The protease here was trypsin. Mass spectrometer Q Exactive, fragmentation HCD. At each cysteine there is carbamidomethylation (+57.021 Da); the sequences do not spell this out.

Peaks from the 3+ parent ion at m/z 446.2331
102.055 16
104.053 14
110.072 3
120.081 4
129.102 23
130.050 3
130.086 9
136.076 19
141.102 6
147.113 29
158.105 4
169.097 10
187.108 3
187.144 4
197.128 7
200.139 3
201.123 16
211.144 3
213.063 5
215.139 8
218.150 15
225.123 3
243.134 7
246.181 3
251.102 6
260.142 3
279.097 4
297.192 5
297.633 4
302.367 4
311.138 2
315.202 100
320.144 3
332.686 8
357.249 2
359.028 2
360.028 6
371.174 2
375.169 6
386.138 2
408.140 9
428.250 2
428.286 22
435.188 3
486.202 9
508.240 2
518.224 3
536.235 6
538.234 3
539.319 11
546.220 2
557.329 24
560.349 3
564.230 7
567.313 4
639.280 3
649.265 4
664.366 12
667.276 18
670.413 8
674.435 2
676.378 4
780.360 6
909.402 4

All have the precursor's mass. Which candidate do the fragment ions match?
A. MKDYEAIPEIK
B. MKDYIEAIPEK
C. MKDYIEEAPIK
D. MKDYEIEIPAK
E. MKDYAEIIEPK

The answer is D.

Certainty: firm, 99%
Annotation: 102.055 (immonium E) | 104.053 (immonium M) | 129.102 (y1-H2O+) | 130.086 (y1-NH3+) | 136.076 (immonium Y) | 141.102 (PA-CO internal) | 147.113 (y1+) | 158.105 (y3++) | 169.097 (PA internal) | 200.139 (y2-H2O+) | 201.123 (y2-NH3+) | 211.144 (IP internal) | 215.139 (EI-CO internal) | 218.150 (y2+) | 225.123 (EI-H2O internal) | 243.134 (EI internal) | 251.102 (DY-CO internal) | 260.142 (b2+) | 279.097 (DY internal) | 297.192 (y3-H2O+) | 315.202 (y3+) | 375.169 (b3+) | 408.140 (DYE internal) | 428.286 (y4+) | 536.235 (KDYE internal) | 538.234 (b4+) | 539.319 (y5-H2O+) | 557.329 (y5+) | 639.280 (a5+) | 649.265 (b5-H2O+) | 667.276 (b5+) | 670.413 (y6+) | 780.360 (b6+) | 909.402 (b7+)